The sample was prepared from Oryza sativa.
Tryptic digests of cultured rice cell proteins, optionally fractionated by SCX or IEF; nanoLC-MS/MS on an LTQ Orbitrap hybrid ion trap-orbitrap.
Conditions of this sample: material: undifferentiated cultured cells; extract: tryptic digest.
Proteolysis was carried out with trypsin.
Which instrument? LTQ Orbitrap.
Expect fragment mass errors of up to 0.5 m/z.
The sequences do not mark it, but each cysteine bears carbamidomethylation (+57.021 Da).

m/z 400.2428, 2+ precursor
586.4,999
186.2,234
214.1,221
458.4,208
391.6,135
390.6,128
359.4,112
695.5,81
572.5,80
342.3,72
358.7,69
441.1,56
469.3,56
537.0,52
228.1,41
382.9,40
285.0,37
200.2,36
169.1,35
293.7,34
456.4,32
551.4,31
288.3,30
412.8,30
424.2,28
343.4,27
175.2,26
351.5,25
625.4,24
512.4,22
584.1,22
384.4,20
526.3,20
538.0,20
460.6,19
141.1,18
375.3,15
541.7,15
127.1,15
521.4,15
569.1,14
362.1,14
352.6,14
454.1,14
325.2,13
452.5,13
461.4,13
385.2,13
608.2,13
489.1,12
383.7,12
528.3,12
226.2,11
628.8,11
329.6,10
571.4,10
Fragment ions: y(1) (175.2) | y(2) (288.3) | y(3) (359.4) | y(4) (458.4) | y(5) (586.4) | y(5)^2+ (293.7) | b(2) (214.1) | b(5) (512.4) | b(6) (625.4) | b(4)-NH3 (424.2) | a(2) (186.2) | precursor-H2O^2+ (391.6)
Best candidate: NVQVALR (confidence 0.99)
Elemental formula: C34H62N12O10 | Mass error: -0.2 ppm | Intensity explained: 61% | Cleavages seen: 5 of 6 | Neutral mass: 798.471 Da